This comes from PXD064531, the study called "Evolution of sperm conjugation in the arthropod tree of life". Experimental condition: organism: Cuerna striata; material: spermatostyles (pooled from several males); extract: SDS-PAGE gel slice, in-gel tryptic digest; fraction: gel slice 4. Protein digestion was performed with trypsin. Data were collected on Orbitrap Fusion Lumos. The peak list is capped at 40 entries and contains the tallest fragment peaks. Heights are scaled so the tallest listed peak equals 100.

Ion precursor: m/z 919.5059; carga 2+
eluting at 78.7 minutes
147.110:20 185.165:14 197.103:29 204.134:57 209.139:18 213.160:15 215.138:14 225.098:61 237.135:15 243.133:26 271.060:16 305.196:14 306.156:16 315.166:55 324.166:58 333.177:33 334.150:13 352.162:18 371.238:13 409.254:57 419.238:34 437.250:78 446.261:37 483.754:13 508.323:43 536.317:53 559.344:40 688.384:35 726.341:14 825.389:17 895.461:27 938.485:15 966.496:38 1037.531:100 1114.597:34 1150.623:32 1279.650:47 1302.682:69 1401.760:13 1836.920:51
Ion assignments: 204.134: y2 +GK, 333.177: y3 +E, 446.261: y4 +L, 559.344: y5 +L, 688.384: y6 +E, 1114.597: y12, 1302.682: y14 +ST, 1401.760: y15 +V, 213.160: b2 +LV, 437.250: b4 +SH, 536.317: b5 +V, 895.461: b10, 966.496: b11 +A, 483.754: b11 2+, 1037.531: b12 +A, 1150.623: b13 +L, 1279.650: b14 +E, 315.166: y3-H2O, 419.238: b4-H2O, 185.165: a2, 409.254: a4, 508.323: a5, 197.103: internal SH-CO, 209.139: internal HV-CO, 215.138: internal LE-CO, 225.098: internal SH, 237.135: internal HV, 243.133: internal LE, 306.156: internal VSH-H2O, 324.166: internal VSH
Suggested sequence: LVSHVSTGGGAALELLEGK - 99%
PTMs: none
Calculated mass: 1836.9945 Da
Error: +1.5 ppm
Matched intensity: 86%
Cleavages seen: 12 of 18
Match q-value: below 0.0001
Source protein: Phosphoglycerate kinase (g.21788, A0A1B6EX75)
Residues the ladder does not order: L1-V2, S3-H4, S6-T7, G18-K19